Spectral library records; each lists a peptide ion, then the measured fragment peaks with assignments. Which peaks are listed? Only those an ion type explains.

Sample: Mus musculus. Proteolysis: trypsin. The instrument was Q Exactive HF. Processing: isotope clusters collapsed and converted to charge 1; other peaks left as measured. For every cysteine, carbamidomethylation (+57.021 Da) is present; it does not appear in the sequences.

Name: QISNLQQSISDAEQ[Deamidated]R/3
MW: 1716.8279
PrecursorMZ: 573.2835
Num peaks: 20
173.128 14 int. IS-CO
175.118 24 y1
201.123 11 int. IS
202.082 13 int. SN
214.155 14 a2
242.150 14 b2
304.161 29 y2
315.166 13 int. ISN
425.212 19 b4-H2O
426.200 17 b4-NH3
443.226 21 b4
504.240 47 y4
538.296 12 b5-H2O
539.283 23 b5-NH3
556.310 10 b5
619.270 20 y5
667.343 11 b6-NH3
706.298 100 y6
819.384 21 y7
906.416 33 y8
Posterior probability: 99%

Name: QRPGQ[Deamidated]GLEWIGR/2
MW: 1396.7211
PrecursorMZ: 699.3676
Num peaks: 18
158.093 3 y1-NH3
159.091 6 imm W
175.118 6 y1
232.139 3 y2
267.159 4 b2-H2O
268.140 18 b2-NH3
284.125 3 int. PGQ[Deamidated]
285.167 11 b2
531.303 11 y4
568.286 3 b5
690.362 16 precursor-H2O 2+
830.449 9 y7
850.402 3 b8-NH3
867.432 7 b8
1053.513 3 b9
1095.552 3 y10-H2O
1113.569 37 y10
1397.727 100 precursor
Posterior probability: 95%

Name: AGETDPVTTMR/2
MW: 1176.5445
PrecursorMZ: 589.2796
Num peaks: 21
84.044 9 imm E-H2O
101.071 6 a2
102.055 22 imm E
129.066 20 b2
169.133 6 int. PV-CO
175.118 9 y1
185.092 4 int. DP-CO
187.071 14 int. GE
197.128 4 int. PV
201.123 9 int. VT
213.086 9 int. DP
258.108 9 b3
270.108 4 int. GET-H2O
288.121 5 int. GET
407.205 6 y3
456.174 5 b5-H2O
508.252 18 y4
607.323 6 y5
704.374 100 y6
819.400 9 y7
920.448 7 y8
Posterior probability: 99%

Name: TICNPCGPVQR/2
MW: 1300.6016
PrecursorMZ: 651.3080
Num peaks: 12
101.070 10 imm Q
133.043 30 imm C(cam)
175.118 14 y1
187.144 64 a2
215.138 17 b2
375.168 7 b3
499.297 11 y4
556.318 25 y5
716.347 11 y6
813.401 100 y7
927.446 12 y8
1087.475 10 y9
Posterior probability: 99%

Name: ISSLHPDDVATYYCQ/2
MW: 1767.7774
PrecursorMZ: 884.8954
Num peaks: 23
130.050 24 y1-NH3
133.042 16 imm C(cam)
136.075 100 imm Y
147.076 39 y1
201.123 6 b2
289.095 43 y2-H2O
290.078 29 y2-NH3
299.138 9 int. YY-CO
307.106 100 y2
324.100 36 int. YC
327.131 9 int. YY
425.211 6 int. SSLH
427.182 6 int. PDDV
470.170 13 y3
510.303 25 a5
538.294 35 b5
865.400 21 b8
1035.507 16 b10
1118.547 37 b11-H2O
1136.569 6 b11
1281.619 7 b12-H2O
1299.616 13 b12
1462.671 9 b13
Posterior probability: 99%